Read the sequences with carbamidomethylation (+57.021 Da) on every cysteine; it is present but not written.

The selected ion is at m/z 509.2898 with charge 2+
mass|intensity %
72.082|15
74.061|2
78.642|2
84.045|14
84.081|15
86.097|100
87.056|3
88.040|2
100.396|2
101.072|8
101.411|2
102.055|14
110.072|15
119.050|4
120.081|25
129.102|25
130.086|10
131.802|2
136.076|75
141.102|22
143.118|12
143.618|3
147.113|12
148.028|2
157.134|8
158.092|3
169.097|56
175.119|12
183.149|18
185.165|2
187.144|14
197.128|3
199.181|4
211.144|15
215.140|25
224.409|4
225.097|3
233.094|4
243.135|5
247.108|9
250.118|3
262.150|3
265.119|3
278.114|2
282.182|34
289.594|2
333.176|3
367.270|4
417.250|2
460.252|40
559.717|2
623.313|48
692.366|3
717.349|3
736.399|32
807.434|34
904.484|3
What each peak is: 86.097 [Imm-L/I], 136.076 [Imm-Y], 169.097 [internal PA], 623.313 [y5], 460.252 [y4], 282.182 [b3], 807.434 [y7], 736.399 [y6], 141.102 [internal PA-CO], 183.149 [a2], 211.144 [b2], 175.119 [y1], 904.484 [y8], 262.150 [y2], 158.092 [y1-NH3], 74.061 [Imm-T]
Best match: LPAIYPTSR
Est. probability: 0.99
Explained intensity: 63%
Bond coverage: 7 of 8
Taxon: Verticillium dahliae
Precursor neutral mass: 1016.565 Da
Order not fixed by the main ion series: P6-T7

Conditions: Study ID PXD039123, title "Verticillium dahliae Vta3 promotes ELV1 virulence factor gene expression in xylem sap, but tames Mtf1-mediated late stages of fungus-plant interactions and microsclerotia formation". Sample from Verticillium dahliae JR2. Proteolytic enzyme: trypsin. Data acquired on Q Exactive HF. Charge deconvolution was applied to those fragments whose charge was readable.